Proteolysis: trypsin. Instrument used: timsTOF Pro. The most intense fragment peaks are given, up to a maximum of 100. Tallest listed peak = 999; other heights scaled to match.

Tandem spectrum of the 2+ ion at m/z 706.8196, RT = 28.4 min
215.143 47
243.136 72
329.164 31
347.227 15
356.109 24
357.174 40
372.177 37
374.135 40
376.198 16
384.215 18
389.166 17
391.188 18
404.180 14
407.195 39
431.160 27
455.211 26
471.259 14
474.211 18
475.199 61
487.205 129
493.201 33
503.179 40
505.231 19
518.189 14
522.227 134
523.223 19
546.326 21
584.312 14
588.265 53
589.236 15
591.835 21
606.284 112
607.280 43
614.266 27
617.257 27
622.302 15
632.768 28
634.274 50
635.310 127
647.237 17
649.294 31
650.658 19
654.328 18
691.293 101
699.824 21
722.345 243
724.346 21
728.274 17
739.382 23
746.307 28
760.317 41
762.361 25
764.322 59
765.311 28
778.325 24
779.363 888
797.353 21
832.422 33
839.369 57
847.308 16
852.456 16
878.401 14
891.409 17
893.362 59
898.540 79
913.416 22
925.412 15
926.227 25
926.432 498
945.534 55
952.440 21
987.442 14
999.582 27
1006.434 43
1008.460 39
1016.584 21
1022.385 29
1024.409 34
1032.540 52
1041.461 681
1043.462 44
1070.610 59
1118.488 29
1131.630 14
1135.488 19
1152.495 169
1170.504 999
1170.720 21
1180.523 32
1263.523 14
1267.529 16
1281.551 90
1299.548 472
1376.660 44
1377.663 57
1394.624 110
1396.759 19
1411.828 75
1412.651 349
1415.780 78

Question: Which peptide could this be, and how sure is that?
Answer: IEEDFGSLDQ[+0.9840]MK
Confidence: almost certain
Other contenders: none

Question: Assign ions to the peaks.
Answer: 407.195 is y3, 522.227 is y4, 635.310 is y5, 722.345 is y6, 779.363 is y7, 926.432 is y8, 1041.461 is y9, 1170.504 is y10, 1299.548 is y11, 243.136 is b2, 372.177 is b3, 487.205 is b4, 634.274 is b5, 691.293 is b6, 778.325 is b7, 891.409 is b8, 1006.434 is b9, 1135.488 is b10, 455.211 is y8-NH3++, 1152.495 is y10-H2O, 1281.551 is y11-H2O, 760.317 is b7-H2O, 215.143 is a2

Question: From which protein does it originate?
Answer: Superoxide dismutase (L917_16953, W2KF70), residues 103 to 114; number of other genes with the same peptide: 1.

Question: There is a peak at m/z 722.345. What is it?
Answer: The ion y6 accounts for m/z 722.345: the last 6 residues (SLDQMK), charge 1+.

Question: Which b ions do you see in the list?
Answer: b2, b3, b4, b5, b6, b7, b8, b9 and b10.